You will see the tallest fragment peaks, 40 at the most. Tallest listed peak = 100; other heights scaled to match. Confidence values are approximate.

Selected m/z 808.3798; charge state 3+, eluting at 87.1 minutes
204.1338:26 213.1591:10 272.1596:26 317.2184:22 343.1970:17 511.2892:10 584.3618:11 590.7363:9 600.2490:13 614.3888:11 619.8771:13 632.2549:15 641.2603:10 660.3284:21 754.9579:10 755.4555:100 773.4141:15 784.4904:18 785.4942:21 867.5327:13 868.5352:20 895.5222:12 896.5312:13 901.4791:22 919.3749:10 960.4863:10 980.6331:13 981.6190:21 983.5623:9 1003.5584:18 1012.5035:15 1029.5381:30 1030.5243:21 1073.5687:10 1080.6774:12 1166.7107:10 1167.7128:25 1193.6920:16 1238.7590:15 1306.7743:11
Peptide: HN(-17.03)HDLSSYQDTIQQLENELR
Est. probability: 35%
Runners-up: other (confidence 65%)
Peak identities: 660.3284 -> y5, 773.4141 -> y6, 901.4791 -> y7, 1029.5381 -> y8, 600.2490 -> b5, 590.7363 -> b10(2+), 641.2603 -> b11(2+), 1012.5035 -> y8-NH3, 960.4863 -> y16-NH3(2+), 919.3749 -> b8-H2O, 632.2549 -> b11-H2O(2+), 343.1970 -> internal TIQ

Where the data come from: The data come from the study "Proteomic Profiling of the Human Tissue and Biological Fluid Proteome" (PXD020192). Sampled organism(s): Homo sapiens. Conditions of this sample: material: frontal cortex; clinical group: normal. The peptides come from proteins digested with trypsin. Spectra were recorded on Q Exactive HF using HCD fragmentation.